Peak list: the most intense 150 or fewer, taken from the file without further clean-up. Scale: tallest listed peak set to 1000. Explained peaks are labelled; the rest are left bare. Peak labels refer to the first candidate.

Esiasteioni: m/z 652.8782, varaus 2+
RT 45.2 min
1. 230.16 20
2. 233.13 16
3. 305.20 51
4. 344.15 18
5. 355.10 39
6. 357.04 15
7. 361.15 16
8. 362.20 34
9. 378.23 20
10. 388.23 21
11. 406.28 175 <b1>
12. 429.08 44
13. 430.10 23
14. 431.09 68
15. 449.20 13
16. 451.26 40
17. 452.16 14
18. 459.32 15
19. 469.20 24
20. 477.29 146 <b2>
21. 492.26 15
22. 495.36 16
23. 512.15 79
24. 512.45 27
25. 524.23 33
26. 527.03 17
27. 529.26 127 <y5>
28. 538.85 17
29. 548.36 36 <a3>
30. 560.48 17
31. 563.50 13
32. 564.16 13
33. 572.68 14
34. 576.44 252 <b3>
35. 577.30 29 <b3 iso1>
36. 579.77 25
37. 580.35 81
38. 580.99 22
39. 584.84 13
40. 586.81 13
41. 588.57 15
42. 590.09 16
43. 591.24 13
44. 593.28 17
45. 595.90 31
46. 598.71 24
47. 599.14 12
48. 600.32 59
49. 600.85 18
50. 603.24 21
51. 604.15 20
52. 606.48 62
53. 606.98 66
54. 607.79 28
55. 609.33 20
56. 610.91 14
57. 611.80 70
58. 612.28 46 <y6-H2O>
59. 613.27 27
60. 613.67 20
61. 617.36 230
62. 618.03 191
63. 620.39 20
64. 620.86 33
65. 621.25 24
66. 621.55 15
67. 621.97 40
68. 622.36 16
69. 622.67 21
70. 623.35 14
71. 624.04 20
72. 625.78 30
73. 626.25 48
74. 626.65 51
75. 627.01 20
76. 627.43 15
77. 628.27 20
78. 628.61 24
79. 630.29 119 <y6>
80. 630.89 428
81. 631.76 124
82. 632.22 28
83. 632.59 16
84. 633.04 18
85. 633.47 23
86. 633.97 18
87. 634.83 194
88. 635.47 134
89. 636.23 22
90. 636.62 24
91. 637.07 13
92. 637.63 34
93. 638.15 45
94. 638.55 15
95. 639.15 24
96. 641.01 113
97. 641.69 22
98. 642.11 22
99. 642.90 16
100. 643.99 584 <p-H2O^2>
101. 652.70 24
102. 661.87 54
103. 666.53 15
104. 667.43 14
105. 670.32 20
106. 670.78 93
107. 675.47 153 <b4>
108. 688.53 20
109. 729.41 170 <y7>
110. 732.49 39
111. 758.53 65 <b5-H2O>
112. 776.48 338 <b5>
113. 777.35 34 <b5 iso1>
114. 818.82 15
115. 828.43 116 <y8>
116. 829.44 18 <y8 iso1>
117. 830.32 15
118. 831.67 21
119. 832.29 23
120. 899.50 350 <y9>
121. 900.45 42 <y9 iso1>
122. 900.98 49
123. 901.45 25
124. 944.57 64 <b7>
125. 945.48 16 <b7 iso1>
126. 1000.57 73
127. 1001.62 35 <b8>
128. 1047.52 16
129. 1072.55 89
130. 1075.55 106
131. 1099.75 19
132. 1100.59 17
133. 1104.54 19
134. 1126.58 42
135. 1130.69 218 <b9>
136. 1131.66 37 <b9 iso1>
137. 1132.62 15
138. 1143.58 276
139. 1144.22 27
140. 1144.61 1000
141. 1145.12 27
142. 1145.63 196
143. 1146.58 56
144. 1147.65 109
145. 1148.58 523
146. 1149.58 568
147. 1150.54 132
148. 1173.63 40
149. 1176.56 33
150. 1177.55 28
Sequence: [TMTpro]-TAVVTPAGER
Match confidence: 99%
PTMs: a TMTpro tag on the N-terminus
Formula: C50[13C]7H98N14[15N]2O18
Calculated monoisotopic mass: 1303.7421 Da
Share of listed intensity explained: 30%
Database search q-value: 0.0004
From protein: Putative non-ribosomal peptide synthetase (KY5_0489c, A0A291Q1X0)
Species: Streptomyces formicae
Observed mass: 1303.742 Da
Order taken from the database: P6-A7

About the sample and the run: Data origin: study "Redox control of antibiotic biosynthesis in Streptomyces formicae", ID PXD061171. The specimen is from Streptomyces formicae. The protein sample was treated with trypsin for digestion. The measurements used Orbitrap Eclipse as the mass spectrometer and CID for fragmentation. Fragment tolerance: 0.5 m/z.